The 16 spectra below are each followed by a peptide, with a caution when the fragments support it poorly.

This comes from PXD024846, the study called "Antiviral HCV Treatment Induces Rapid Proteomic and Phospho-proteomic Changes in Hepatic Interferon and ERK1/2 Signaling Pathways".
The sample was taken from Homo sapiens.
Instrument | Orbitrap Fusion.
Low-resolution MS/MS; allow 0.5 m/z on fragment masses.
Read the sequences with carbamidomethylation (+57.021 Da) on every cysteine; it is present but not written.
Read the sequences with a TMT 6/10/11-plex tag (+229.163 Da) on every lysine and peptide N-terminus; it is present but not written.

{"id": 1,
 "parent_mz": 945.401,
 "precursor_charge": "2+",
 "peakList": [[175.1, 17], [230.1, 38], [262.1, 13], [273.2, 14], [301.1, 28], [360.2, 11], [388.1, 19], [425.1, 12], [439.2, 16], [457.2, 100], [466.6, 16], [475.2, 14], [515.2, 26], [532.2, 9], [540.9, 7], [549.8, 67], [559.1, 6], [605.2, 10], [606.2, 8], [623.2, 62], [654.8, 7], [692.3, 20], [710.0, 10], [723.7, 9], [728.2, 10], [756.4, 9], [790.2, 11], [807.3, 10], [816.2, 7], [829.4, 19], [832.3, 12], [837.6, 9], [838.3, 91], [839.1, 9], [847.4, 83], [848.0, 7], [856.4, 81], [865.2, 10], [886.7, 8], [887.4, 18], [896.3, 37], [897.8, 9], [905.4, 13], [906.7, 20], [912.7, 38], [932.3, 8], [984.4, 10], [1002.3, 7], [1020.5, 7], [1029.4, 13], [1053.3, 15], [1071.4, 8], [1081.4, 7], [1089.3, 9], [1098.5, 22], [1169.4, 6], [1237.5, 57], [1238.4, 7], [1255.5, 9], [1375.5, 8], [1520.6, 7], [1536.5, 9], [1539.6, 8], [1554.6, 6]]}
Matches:
#1 ASS[Phospho]PGYIDS[Phospho]PTYSR	very likely
Mods: phosphorylation on S3 and phosphorylation on S9
Bonds covered: 8 of 13
Protein's organism: Homo sapiens
Precursor neutral mass: 1888.787 Da
Peak assignments: 175.1 y1, 262.1 y2, 273.2 a1, 301.1 b1, 360.2 a2, 388.1 b2, 425.1 y3, 457.2 b3-H3PO4, 605.2 y5-H2O, 623.2 y5, 692.3 y6-H3PO4, 790.2 y6, 807.3 y7-H3PO4, 887.4 b7-H3PO4, 896.3 prec-H3PO4²⁺, 905.4 y7, 1002.3 b8-H3PO4, 1169.4 b9-H3PO4, 1237.5 y11-H3PO4

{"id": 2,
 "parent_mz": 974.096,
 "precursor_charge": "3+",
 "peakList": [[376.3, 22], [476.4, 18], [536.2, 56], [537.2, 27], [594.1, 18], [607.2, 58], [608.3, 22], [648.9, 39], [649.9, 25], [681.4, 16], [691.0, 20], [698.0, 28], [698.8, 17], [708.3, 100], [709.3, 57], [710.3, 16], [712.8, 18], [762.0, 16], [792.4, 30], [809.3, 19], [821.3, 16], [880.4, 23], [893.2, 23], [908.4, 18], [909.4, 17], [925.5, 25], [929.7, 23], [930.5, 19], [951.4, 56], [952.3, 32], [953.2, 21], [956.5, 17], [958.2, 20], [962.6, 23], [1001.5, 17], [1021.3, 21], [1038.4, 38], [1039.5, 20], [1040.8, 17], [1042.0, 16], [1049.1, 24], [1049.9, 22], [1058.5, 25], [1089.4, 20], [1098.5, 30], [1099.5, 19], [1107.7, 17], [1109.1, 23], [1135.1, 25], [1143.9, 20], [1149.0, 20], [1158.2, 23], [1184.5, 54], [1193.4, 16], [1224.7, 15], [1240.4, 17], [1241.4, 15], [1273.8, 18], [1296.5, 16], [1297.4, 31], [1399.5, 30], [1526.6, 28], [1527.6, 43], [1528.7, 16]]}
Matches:
#1 GGSYSQAASSDSAQGS[Phospho]DM[Oxidation]SLTACK	likely
#2 GGSYSQAASSDSAQGSDM[Oxidation]S[Phospho]LTACK	long shot
Precursor neutral mass: 2919.266 Da
Peak assignments, assuming the first: 376.3 y1, 536.2 y2, 594.1 b4, 607.2 y3, 608.3 y3+i, 648.9 y10-H3PO4²⁺, 681.4 b5, 708.3 y4, 709.3 y4+i, 712.8 y11-H3PO4²⁺, 792.4 b15²⁺, 809.3 b6, 821.3 y5, 880.4 b7, 908.4 y6, 951.4 b8, 952.3 b8+i, 1001.5 b19-H3PO4²⁺, 1038.4 b9, 1039.5 b9+i, 1143.9 b22-H3PO4²⁺, 1193.4 b22²⁺, 1240.4 b11, 1241.4 b11+i, 1296.5 y10-H3PO4, 1526.6 b14

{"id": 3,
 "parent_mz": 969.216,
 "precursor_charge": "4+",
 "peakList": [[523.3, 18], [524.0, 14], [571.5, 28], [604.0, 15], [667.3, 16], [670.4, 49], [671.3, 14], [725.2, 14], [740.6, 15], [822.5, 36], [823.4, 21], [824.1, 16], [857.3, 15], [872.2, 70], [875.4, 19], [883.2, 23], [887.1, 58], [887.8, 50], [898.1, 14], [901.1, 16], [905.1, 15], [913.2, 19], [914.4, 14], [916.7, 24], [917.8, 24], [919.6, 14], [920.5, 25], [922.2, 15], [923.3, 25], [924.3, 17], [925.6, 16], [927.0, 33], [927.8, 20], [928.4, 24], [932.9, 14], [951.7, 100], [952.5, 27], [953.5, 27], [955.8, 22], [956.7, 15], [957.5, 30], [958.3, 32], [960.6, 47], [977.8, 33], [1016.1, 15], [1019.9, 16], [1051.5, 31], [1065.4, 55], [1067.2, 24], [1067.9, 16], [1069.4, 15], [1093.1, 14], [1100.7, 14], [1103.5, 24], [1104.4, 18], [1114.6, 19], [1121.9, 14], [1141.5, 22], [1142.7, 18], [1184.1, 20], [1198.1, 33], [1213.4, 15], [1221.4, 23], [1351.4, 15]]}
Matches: no peptide assigned
Precursor neutral mass: 3872.835 Da

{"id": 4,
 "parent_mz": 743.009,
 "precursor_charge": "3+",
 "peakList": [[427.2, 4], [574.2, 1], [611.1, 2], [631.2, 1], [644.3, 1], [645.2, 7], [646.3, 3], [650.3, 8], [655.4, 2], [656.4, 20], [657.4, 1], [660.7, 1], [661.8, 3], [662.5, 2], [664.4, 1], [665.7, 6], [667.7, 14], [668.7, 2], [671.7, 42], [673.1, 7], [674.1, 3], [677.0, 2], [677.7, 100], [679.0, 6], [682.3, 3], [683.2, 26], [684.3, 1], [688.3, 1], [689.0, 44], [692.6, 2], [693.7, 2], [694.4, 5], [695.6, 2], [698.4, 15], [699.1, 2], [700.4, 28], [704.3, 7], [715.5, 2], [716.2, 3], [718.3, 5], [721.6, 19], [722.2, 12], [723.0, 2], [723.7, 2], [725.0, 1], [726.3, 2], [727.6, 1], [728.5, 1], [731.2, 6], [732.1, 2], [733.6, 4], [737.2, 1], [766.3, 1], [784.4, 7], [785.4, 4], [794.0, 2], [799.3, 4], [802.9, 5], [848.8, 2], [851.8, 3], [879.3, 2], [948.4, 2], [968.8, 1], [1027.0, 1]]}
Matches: unassigned
Precursor neutral mass: 2226.005 Da

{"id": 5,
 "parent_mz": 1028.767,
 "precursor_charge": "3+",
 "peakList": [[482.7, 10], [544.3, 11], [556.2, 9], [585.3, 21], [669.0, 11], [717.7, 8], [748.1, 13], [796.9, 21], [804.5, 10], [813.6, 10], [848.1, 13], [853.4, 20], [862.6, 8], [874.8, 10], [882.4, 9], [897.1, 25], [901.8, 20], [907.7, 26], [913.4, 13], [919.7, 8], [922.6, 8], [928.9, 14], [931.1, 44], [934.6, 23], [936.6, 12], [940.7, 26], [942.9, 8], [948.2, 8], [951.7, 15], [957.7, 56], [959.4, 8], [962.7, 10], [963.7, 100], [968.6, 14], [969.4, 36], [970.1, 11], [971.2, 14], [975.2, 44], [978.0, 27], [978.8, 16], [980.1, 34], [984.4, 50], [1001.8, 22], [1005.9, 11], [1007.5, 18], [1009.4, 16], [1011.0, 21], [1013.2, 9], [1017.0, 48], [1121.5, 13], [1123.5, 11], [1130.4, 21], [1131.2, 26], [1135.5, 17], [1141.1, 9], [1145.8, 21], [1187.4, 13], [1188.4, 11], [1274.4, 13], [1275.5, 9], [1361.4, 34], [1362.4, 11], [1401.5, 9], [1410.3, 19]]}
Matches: no peptide assigned
Precursor neutral mass: 3083.279 Da

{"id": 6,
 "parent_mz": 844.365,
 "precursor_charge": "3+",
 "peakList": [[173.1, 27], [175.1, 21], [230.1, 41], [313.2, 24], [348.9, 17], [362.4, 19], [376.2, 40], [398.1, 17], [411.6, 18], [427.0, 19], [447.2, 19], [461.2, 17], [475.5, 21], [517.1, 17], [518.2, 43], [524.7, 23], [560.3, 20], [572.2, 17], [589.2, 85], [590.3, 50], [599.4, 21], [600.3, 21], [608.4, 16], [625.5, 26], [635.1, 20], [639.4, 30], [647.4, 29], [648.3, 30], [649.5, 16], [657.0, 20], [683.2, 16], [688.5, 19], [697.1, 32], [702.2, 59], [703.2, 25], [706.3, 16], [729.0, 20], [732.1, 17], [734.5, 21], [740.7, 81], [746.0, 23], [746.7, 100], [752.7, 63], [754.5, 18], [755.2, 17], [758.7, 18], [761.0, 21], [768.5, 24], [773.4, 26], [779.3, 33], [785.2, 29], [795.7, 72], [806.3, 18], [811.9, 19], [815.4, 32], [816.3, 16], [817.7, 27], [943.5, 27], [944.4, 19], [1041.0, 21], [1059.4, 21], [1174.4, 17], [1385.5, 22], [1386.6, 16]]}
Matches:
#1 S[Phospho]RTS[Phospho]VQT[Phospho]EDDQLIAGQSAR	toss-up
#2 SRT[Phospho]S[Phospho]VQT[Phospho]EDDQLIAGQSAR	long shot
#3 S[Phospho]RT[Phospho]SVQT[Phospho]EDDQLIAGQSAR	long shot
Precursor neutral mass: 2530.073 Da
Peak assignments, assuming the first: 175.1 y1, 411.6 b5-H3PO4²⁺ or b4²⁺, 461.2 y4, 518.2 y5, 524.7 b6²⁺, 589.2 y6, 688.5 b9-H3PO4²⁺, 702.2 y7, 703.2 y7+i, 746.0 b10-H3PO4²⁺, 806.3 y14²⁺, 811.9 prec-H3PO4³⁺, 815.4 y8, 816.3 y8+i, 943.5 y9, 944.4 y9+i, 1385.5 y13-H3PO4, 1386.6 y13-H3PO4+i

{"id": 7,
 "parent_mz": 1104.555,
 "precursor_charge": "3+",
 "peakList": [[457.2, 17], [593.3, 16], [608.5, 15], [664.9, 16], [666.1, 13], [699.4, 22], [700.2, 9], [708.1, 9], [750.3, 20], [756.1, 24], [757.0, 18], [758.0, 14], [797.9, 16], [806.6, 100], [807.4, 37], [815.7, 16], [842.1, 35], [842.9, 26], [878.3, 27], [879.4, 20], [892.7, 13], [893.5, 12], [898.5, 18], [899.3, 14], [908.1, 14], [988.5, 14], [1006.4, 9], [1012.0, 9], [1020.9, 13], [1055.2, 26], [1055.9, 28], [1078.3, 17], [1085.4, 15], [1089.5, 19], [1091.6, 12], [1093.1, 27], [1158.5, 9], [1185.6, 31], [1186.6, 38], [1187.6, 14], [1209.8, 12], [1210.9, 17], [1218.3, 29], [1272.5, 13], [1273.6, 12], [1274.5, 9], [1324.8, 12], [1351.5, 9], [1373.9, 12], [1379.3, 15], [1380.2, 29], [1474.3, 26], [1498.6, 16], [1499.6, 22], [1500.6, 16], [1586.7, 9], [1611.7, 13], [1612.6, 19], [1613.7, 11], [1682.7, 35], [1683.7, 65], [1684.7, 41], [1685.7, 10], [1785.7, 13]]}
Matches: no reliable match
Precursor neutral mass: 3310.643 Da

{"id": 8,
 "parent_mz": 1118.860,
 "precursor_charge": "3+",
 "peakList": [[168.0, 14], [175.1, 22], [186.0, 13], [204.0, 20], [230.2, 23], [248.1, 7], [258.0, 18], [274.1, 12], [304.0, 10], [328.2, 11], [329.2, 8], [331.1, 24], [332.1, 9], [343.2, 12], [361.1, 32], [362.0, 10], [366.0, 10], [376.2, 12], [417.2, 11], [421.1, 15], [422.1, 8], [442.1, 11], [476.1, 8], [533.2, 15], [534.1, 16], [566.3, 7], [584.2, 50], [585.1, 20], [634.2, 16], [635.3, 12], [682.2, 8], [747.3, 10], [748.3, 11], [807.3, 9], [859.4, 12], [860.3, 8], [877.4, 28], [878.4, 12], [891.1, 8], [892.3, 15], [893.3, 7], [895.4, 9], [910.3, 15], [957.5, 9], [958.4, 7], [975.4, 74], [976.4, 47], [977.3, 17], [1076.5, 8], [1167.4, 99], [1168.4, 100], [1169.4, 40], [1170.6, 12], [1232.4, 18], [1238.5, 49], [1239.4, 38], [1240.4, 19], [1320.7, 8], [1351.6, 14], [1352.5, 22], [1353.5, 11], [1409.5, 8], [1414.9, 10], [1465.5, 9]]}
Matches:
#1 TPSS[Phospho]PLTPTFASSM[Oxidation]CLLAPCYLTGDSVR	very likely
#2 TPS[Phospho]SPLTPTFASSM[Oxidation]CLLAPCYLTGDSVR	long shot
Mods: phosphorylation on S4 and oxidation on M14
Bonds covered: 15 of 27
Protein's organism: Homo sapiens
Precursor neutral mass: 3353.558 Da
Peak assignments, assuming the first: 175.1 y1, 274.1 y2, 331.1 b1, 343.2 y3-H2O, 361.1 y3, 362.0 y3+i, 476.1 y4, 533.2 y5, 584.2 b4-H3PO4 or y10²⁺, 634.2 y6, 682.2 b4, 747.3 y7, 877.4 y15-H2O²⁺, 892.3 b6, 893.3 b6+i, 895.4 b7-H3PO4, 910.3 y8, 975.4 b7-H2O, 976.4 b7-H2O+i, 1167.4 y10, 1232.4 y22²⁺, 1238.5 y11, 1239.4 y11+i, 1351.6 y12, 1409.5 b11

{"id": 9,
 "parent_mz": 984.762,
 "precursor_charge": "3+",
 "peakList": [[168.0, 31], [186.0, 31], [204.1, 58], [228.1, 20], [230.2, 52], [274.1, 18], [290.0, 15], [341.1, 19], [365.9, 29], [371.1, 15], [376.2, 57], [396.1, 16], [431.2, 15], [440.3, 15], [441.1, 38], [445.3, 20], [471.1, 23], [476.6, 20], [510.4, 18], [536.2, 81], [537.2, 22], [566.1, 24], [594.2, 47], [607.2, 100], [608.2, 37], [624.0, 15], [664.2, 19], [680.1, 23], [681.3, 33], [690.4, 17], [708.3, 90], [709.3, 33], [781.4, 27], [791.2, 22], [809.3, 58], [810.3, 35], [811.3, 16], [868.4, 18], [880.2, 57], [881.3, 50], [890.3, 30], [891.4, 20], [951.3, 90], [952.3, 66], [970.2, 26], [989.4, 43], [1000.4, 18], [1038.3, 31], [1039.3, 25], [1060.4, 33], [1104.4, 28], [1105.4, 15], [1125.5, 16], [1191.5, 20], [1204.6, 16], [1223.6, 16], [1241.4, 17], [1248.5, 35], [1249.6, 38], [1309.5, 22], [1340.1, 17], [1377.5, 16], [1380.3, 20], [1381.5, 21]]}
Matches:
#1 GGSYSQAASSDSAQGS[Phospho]DVS[Phospho]LTACK	toss-up
#2 GGSYSQAASSDS[Phospho]AQGSDVS[Phospho]LTACK	long shot
#3 GGSYSQAASS[Phospho]DSAQGSDVS[Phospho]LTACK	long shot
#4 GGSYSQAASSDS[Phospho]AQGSDVSLT[Phospho]ACK	long shot
Precursor neutral mass: 2951.264 Da
Peak assignments, assuming the first: 341.1 b5²⁺, 376.2 y1, 431.2 b3, 536.2 y2, 537.2 y2+i, 594.2 b4, 607.2 y3, 608.2 y3+i, 664.2 b12²⁺, 681.3 b5, 708.3 y4, 709.3 y4+i, 809.3 b6, 810.3 b6+i, 880.2 b7, 890.3 y6-H3PO4, 891.4 y6-H3PO4+i, 989.4 y7-H3PO4, 1038.3 b9, 1039.3 b9+i, 1125.5 b10, 1309.5 b12-H2O, 1381.5 b13-NH3

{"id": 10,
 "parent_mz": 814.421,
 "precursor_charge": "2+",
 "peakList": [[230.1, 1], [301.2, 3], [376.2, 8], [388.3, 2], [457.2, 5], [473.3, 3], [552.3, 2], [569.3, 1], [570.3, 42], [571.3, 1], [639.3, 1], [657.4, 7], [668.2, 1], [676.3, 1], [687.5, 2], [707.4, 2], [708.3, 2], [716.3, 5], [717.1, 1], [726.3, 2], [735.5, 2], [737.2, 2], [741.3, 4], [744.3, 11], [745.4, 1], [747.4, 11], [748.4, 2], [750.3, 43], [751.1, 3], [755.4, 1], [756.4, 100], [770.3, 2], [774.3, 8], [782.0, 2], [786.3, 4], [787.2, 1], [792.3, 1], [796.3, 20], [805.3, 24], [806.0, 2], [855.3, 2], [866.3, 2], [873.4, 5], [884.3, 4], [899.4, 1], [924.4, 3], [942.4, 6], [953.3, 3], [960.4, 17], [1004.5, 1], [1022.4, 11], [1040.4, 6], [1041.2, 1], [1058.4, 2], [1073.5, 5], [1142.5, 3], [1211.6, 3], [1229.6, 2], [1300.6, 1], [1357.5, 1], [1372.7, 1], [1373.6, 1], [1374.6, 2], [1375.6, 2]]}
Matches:
#1 ASS[Phospho]LSESSPPK	very likely
#2 AS[Phospho]SLSESSPPK	long shot
Mods: phosphorylation on S3
Bonds covered: 6 of 10
Protein's organism: Homo sapiens
Precursor neutral mass: 1626.827 Da
Peak assignments, assuming the first: 301.2 b1, 376.2 y1, 457.2 b3-H3PO4, 473.3 y2, 552.3 y3-H2O, 570.3 y3 or b4-H3PO4, 737.2 b5-H2O, 744.3 y5, 745.4 y5+i, 786.3 b6-H3PO4, 787.2 b6-H3PO4+i, 805.3 prec-H2O²⁺, 884.3 b6, 942.4 y7-H2O, 953.3 b7-H2O, 960.4 y7 or b8-H3PO4, 1040.4 b8-H2O, 1058.4 b8, 1073.5 y8, 1142.5 y9-H3PO4, 1229.6 y10-H3PO4

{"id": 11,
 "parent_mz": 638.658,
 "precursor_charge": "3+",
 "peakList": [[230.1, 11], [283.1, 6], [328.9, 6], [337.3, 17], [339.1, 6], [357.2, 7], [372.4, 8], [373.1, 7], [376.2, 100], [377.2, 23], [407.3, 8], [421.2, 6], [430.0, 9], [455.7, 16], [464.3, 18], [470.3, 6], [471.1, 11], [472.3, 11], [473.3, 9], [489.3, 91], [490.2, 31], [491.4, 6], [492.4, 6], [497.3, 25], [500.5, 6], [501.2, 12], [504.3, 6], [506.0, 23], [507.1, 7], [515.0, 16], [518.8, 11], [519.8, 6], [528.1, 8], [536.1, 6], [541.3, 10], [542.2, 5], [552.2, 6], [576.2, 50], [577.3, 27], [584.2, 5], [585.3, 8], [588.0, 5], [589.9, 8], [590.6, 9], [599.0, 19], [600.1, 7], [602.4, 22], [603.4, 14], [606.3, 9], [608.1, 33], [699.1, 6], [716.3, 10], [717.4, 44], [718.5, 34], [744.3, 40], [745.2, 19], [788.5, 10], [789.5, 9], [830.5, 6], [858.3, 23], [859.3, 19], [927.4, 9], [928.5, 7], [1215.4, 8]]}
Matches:
#1 DSSGPANS[Phospho]TADLLK	likely
#2 DSSGPANST[Phospho]ADLLK	long shot
Protein's organism: Homo sapiens
Precursor neutral mass: 1912.952 Da
Peak assignments, assuming the first: 337.3 b5²⁺, 376.2 y1, 377.2 y1+i, 430.0 b7²⁺, 464.3 b8-H3PO4²⁺, 489.3 y2, 490.2 y2+i, 501.2 b3-H2O, 504.3 b8-H2O²⁺, 515.0 b9-H3PO4²⁺, 576.2 b4, 585.3 y3-NH3, 602.4 y3, 606.3 prec-H3PO4³⁺, 608.1 b11-H3PO4²⁺, 716.3 a6, 717.4 y4, 744.3 b6, 745.2 b6+i, 788.5 y5, 858.3 b7, 927.4 b8-H3PO4

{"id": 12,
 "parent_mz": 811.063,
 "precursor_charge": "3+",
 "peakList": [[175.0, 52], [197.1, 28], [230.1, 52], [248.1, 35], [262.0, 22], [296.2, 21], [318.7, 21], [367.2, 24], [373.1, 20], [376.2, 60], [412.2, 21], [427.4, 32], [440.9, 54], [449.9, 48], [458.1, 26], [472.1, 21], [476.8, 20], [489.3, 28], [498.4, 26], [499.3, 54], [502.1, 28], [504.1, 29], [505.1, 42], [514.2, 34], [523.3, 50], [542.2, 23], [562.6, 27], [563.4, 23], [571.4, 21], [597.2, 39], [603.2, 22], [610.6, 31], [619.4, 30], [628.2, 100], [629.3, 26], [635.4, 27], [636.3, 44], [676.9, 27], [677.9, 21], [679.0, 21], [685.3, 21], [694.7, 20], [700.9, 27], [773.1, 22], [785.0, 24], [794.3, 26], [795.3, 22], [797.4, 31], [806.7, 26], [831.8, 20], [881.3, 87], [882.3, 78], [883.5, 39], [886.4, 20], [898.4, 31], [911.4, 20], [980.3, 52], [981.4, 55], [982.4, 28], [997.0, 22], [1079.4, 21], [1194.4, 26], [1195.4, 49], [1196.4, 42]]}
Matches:
#1 HSS[Phospho]IFDQLDVVSYEEVVR	toss-up
#2 HS[Phospho]SIFDQLDVVSYEEVVR	toss-up
Protein's organism: Homo sapiens
Precursor neutral mass: 2430.167 Da
Peak assignments, assuming the first: 175.0 y1, 262.0 b3-H3PO4²⁺, 318.7 b4-H3PO4²⁺, 367.2 b1, 373.1 y3, 449.9 b6-H3PO4²⁺, 502.1 y4, 523.3 b3-H3PO4, 562.6 b7²⁺, 603.2 b3-H2O, 619.4 b8²⁺, 628.2 b9-H3PO4²⁺, 636.3 b4-H3PO4, 676.9 b9²⁺, 794.3 y6, 881.3 y7 or b5, 898.4 b6-H3PO4, 980.3 y8, 1079.4 y9 or b16²⁺, 1194.4 y10

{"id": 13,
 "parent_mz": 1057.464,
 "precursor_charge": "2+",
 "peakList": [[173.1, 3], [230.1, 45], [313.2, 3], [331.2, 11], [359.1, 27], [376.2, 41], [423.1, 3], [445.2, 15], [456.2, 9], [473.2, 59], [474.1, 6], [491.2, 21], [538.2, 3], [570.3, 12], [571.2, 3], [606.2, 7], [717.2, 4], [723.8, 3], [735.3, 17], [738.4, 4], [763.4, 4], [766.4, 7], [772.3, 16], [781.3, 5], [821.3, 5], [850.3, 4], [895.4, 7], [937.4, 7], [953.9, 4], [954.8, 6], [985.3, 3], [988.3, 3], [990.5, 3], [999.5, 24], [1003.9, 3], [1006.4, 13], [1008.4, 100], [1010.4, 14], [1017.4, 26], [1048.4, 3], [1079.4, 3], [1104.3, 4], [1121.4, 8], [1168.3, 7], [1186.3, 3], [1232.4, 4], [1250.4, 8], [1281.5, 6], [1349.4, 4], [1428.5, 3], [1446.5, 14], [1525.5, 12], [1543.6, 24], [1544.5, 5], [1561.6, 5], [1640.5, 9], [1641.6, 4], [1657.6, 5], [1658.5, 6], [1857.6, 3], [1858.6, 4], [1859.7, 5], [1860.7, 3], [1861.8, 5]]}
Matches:
#1 ENPPVEDS[Phospho]SDEDDK	likely
#2 ENPPVEDSS[Phospho]DEDDK	long shot
Protein's organism: Homo sapiens
Precursor neutral mass: 2112.913 Da
Peak assignments, assuming the first: 331.2 a1, 359.1 b1, 376.2 y1, 445.2 a2, 456.2 b2-NH3, 473.2 b2, 491.2 y2, 570.3 b3, 571.2 b3+i, 606.2 y3, 717.2 y4-H2O, 723.8 y11-H3PO4²⁺, 735.3 y4, 738.4 a5, 766.4 b5, 772.3 y12-H3PO4²⁺, 821.3 y12²⁺, 850.3 y5, 895.4 b6, 937.4 y6, 1006.4 y7-H3PO4, 1008.4 prec-H3PO4²⁺, 1010.4 b7, 1048.4 prec-H2O²⁺, 1079.4 b8-H3PO4, 1104.3 y7, 1121.4 y8-H3PO4, 1250.4 y9-H3PO4, 1281.5 b10-H3PO4, 1349.4 y10-H3PO4, 1446.5 y11-H3PO4, 1525.5 b12-H3PO4, 1543.6 y12-H3PO4, 1640.5 b13-H3PO4, 1657.6 y13-H3PO4, 1658.5 y13-H3PO4+i

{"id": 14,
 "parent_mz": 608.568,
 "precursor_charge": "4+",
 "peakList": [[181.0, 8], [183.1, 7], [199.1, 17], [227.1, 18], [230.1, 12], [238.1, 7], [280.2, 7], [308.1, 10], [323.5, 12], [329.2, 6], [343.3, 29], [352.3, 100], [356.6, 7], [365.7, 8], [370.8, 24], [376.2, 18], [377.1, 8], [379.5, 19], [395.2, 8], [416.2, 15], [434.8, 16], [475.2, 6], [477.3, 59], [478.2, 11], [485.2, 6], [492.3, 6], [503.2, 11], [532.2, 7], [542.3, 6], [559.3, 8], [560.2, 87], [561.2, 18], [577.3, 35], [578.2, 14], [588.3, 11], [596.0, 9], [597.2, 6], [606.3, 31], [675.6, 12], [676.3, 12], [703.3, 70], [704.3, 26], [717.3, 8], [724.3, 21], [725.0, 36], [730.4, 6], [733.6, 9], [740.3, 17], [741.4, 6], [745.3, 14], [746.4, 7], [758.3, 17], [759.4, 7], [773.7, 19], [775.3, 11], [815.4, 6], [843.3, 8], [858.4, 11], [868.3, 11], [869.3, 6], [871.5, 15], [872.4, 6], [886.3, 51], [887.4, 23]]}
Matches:
#1 ADSGPTQPPLSLS[Phospho]PAPETK	very likely
#2 ADSGPTQPPLS[Phospho]LSPAPETK	long shot
Mods: phosphorylation on S13
Bonds covered: 13 of 18
Protein's organism: Homo sapiens
Precursor neutral mass: 2430.243 Da
Peak assignments, assuming the first: 352.3 y4²⁺, 376.2 y1, 416.2 b2, 475.2 a3, 477.3 y2, 478.2 y2+i, 485.2 b3-H2O, 503.2 b3, 542.3 b4-H2O, 560.2 b4, 561.2 b4+i, 588.3 y3-H2O or b10-H2O²⁺, 597.2 b10²⁺, 606.3 y3, 676.3 y10²⁺, 703.3 y4, 704.3 y4+i, 725.0 y11²⁺, 730.4 a6, 740.3 b6-H2O, 741.4 b6-H2O+i, 758.3 b6, 759.4 b6+i, 773.7 y12²⁺, 858.4 a7, 868.3 b7-H2O, 871.5 y6, 872.4 y6+i, 886.3 b7, 887.4 b7+i

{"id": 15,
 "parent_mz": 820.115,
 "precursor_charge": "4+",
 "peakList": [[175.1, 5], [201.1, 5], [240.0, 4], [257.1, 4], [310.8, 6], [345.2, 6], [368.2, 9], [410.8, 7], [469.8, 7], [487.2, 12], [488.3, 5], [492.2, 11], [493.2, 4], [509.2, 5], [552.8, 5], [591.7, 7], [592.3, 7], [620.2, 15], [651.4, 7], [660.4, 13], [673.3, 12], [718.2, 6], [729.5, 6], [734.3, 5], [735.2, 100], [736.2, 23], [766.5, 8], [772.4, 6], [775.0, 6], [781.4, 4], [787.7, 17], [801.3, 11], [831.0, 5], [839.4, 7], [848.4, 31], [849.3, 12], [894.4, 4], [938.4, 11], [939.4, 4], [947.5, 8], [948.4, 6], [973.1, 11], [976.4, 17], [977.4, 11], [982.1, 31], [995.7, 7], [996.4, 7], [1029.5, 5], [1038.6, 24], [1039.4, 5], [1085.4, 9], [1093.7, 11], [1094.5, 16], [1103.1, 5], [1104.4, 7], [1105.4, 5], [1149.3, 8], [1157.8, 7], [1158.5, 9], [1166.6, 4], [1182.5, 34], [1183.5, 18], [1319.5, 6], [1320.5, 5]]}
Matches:
#1 DFQDIQQLS[Phospho]SEENDHPFHQGEGPGTR	likely
#2 DFQDIQQLSS[Phospho]EENDHPFHQGEGPGTR	long shot
Protein's organism: Homo sapiens
Precursor neutral mass: 3276.431 Da
Peak assignments, assuming the first: 175.1 y1, 345.2 b1, 368.2 b4²⁺, 469.8 y9²⁺, 487.2 y5, 488.3 y5+i, 492.2 b2, 493.2 b2+i, 591.7 y11²⁺, 620.2 b3, 660.4 y12²⁺, 673.3 y7, 735.2 b4, 736.2 b4+i, 775.0 y14²⁺, 801.3 y8, 839.4 y15²⁺, 848.4 b5, 849.3 b5+i, 938.4 y9, 939.4 y9+i, 947.5 y17²⁺, 976.4 b6, 977.4 b6+i, 982.1 y18-H3PO4²⁺, 1038.6 y19-H3PO4²⁺, 1085.4 y10, 1104.4 b7, 1105.4 b7+i, 1166.6 y21-H3PO4²⁺, 1182.5 y11, 1183.5 y11+i, 1319.5 y12

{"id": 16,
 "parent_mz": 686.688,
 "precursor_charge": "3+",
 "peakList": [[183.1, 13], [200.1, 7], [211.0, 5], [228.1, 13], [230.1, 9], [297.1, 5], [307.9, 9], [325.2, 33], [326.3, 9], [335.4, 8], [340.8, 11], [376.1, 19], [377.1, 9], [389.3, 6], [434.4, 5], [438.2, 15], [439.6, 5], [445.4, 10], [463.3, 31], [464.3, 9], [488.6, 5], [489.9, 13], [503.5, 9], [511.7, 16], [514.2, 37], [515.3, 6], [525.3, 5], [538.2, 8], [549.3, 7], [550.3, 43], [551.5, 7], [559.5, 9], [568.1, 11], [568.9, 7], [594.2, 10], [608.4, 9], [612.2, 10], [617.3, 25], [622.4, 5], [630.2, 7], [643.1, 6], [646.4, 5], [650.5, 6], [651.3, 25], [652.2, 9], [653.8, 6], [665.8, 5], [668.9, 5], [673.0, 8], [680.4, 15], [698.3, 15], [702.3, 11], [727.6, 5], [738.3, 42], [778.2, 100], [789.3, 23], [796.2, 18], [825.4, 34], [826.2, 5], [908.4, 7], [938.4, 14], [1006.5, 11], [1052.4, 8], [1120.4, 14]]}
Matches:
#1 SNT[Phospho]PSPLNLSSTSSK	likely
#2 S[Phospho]NTPSPLNLSSTSSK	long shot
#3 SNTPS[Phospho]PLNLSSTSSK	long shot
Protein's organism: Homo sapiens
Precursor neutral mass: 2057.042 Da
Peak assignments, assuming the first: 376.1 y1, 463.3 y2, 464.3 y2+i, 503.5 b7²⁺, 511.7 b8-H3PO4²⁺, 514.2 b3-H3PO4, 515.3 b3-H3PO4+i, 550.3 y3, 551.5 y3+i, 568.1 b9-H3PO4²⁺, 594.2 b3-H2O, 608.4 b9-H2O²⁺, 612.2 b3, 617.3 b9²⁺, 651.3 y4, 652.2 y4+i, 698.3 b5-H3PO4, 738.3 y5, 778.2 b5-H2O, 789.3 b13-H2O²⁺, 796.2 b5, 825.4 y6, 826.2 y6+i, 908.4 b7-H3PO4, 938.4 y7, 1006.5 b7, 1052.4 y8, 1120.4 b8